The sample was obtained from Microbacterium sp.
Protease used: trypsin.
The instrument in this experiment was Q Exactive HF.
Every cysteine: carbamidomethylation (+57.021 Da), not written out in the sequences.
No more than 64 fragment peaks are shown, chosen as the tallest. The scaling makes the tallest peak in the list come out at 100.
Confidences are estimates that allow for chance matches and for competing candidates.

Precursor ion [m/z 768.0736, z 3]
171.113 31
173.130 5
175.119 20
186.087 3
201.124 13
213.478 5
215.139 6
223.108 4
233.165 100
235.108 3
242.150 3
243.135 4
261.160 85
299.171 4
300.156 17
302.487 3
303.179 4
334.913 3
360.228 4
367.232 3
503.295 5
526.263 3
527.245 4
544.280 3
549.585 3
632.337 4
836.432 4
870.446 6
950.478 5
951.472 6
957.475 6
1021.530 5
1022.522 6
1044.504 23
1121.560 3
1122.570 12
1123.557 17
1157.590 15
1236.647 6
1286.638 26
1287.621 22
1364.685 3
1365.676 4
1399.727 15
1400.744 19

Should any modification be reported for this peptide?
No, none.

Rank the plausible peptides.
  FLVTGSANLLELSSTHESLAGR (99%)

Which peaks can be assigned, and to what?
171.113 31 ?
173.130 5 internal VT-CO
175.119 20 y1+
186.087 3 internal AN
201.124 13 internal VT
213.478 5 ?
215.139 6 internal LE-CO
223.108 4 ?
233.165 100 a2+
235.108 3 ?
242.150 3 internal LAG
243.135 4 internal LE
261.160 85 b2+
299.171 4 internal ANL
300.156 17 ?
302.487 3 ?
303.179 4 y3+
334.913 3 ?
360.228 4 b3+
367.232 3 ?
503.295 5 y5+
526.263 3 ?
527.245 4 ?
544.280 3 ?
549.585 3 ?
632.337 4 y6+
836.432 4 ?
870.446 6 y8+
950.478 5 ?
951.472 6 ?
957.475 6 y9+
1021.530 5 y20++
1022.522 6 ?
1044.504 23 y10+
1121.560 3 ?
1122.570 12 ?
1123.557 17 ?
1157.590 15 y11+
1236.647 6 ?
1286.638 26 y12+
1287.621 22 ?
1364.685 3 ?
1365.676 4 ?
1399.727 15 y13+
1400.744 19 ?

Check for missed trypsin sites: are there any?
No, none.

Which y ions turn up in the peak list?
y1, y3, y5, y6, y8, y9, y10, y11, y12, y13 and y20.